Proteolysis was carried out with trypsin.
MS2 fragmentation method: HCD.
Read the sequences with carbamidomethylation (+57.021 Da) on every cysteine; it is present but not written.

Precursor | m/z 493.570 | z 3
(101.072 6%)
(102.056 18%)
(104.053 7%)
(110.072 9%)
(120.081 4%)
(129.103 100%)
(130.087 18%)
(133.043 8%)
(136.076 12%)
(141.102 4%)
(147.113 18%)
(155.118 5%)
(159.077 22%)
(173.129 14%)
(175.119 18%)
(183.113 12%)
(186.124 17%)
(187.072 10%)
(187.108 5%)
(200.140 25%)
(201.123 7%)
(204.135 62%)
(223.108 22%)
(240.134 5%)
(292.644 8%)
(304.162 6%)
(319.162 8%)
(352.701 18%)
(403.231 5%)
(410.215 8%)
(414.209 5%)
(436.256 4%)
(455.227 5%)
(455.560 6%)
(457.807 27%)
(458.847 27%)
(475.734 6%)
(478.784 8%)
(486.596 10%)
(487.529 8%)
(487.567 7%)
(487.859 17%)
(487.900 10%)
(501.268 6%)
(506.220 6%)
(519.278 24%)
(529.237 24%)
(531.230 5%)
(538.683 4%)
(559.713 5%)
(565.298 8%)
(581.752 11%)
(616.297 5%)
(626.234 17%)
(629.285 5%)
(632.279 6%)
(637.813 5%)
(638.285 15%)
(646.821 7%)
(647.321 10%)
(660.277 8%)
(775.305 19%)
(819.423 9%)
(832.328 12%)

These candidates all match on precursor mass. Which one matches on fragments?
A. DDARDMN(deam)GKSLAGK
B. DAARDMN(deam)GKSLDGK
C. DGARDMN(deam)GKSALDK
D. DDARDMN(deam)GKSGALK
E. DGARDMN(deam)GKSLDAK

Result: B, DAARDMN(deam)GKSLDGK. Number of matched b and y ions: 3 for A, 16 for B, 1 for C, 1 for D and 1 for E.

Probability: 99%
Explained peaks: {"104.05": "imm(M)", "129.10": "y1-H2O", "130.09": "y1-NH3", "147.11": "y1", "159.08": "a2", "173.13": "SL-CO internal", "183.11": "SL-H2O internal", "186.12": "y2-H2O", "187.07": "b2", "187.11": "y2-NH3", "201.12": "SL internal", "204.14": "y2", "319.16": "y3", "352.70": "y7²⁺", "410.22": "y8²⁺", "414.21": "b4", "455.23": "y13³⁺", "455.56": "y13³⁺ M+1", "475.73": "y9²⁺", "487.57": "p-H2O³⁺", "487.90": "p-H2O³⁺ M+1", "501.27": "y5-H2O", "519.28": "y5", "529.24": "b5", "629.29": "b12-H2O²⁺", "632.28": "a6", "637.81": "y12-H2O²⁺", "638.29": "b12²⁺", "646.82": "y12²⁺", "647.32": "y12²⁺ M+1", "660.28": "b6", "775.31": "b7", "819.42": "y8", "832.33": "b8"}